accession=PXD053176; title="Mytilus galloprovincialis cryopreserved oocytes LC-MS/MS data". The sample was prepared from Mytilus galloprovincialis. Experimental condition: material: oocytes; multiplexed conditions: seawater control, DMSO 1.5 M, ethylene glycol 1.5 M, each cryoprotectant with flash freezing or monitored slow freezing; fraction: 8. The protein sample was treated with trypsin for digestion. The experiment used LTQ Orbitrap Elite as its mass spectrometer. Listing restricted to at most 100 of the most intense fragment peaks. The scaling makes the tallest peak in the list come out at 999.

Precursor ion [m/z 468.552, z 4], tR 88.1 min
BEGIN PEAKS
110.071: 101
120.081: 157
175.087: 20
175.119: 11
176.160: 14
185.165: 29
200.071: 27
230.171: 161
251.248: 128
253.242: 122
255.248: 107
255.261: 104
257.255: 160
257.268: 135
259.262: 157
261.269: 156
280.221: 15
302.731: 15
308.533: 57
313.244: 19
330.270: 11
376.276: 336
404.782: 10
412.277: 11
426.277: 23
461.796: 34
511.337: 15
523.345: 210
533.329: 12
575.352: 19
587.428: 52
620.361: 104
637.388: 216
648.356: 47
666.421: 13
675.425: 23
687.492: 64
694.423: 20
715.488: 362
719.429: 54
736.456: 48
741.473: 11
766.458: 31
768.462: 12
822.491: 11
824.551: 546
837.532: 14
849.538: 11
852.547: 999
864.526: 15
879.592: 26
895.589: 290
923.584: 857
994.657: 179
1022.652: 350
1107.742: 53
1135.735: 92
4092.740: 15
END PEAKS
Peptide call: [TMT6plex]-K[TMT6plex]QHAVLVNFK[TMT6plex]
Probability correct: 99%
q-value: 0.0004; Precursor neutral mass: 1870.179 Da; Order not shown by the fragments: none
Explained peaks:
110.071,imm H
120.081,imm F
230.171,whole tag
308.533,b4^3+
376.276,y1
412.277,b7^3+
523.345,y2
587.428,b1
620.361,y3-NH3
637.388,y3
687.492,a2
715.488,b2
719.429,y4-NH3
736.456,y4
824.551,a3
849.538,y5
852.547,b3
895.589,a4
923.584,b4
994.657,a5
1022.652,b5
1107.742,a6
1135.735,b6